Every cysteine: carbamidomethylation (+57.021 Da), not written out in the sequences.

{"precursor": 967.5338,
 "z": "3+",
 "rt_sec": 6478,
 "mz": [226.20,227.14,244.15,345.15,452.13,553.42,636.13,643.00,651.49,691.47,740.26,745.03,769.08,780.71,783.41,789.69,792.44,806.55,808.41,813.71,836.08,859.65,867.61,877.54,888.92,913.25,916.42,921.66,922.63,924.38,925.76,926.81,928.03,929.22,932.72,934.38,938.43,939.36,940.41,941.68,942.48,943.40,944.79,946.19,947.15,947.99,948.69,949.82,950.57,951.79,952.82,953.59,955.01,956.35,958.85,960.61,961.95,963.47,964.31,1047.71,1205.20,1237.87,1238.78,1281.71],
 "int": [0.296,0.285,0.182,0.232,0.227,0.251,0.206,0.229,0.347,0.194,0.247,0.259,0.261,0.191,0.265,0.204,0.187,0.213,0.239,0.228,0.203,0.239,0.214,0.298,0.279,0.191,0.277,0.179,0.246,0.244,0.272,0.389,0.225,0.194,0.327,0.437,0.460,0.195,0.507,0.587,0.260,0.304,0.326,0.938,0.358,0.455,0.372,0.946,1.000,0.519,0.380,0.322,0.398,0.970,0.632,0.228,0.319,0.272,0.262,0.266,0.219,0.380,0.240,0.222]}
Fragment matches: 226.20 -> y2-H2O; 244.15 -> y2; 345.15 -> y3; 651.49 -> b6; 691.47 -> y6; 745.03 -> b14-H2O(2+); 806.55 -> y7; 859.65 -> b8-NH3 or y8-H2O; 877.54 -> y8; 922.63 -> y18-H2O(2+); 948.69 -> y9; 961.95 -> precursor-H2O(3+); 1047.71 -> y10; 1205.20 -> b23(2+); 1237.87 -> b11; 1238.78 -> b11 iso1; 1281.71 -> y12
Rank 1: IILDPVPQYVVPATISFVAADAQFTPK
Probability correct: 90%
Mods: none
Intensity explained: 21%
Backbone bonds with an ion: 11 of 26
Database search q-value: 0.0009

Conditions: The specimen is from Methylorubrum extorquens PA1. Experimental condition: strain: PA1; material: bacterial cells; setting: in planta (Arabidopsis thaliana phyllosphere). The enzyme used for digestion was trypsin. Acquired on Orbitrap Fusion with HCD. Expect fragment mass errors of up to 0.5 m/z.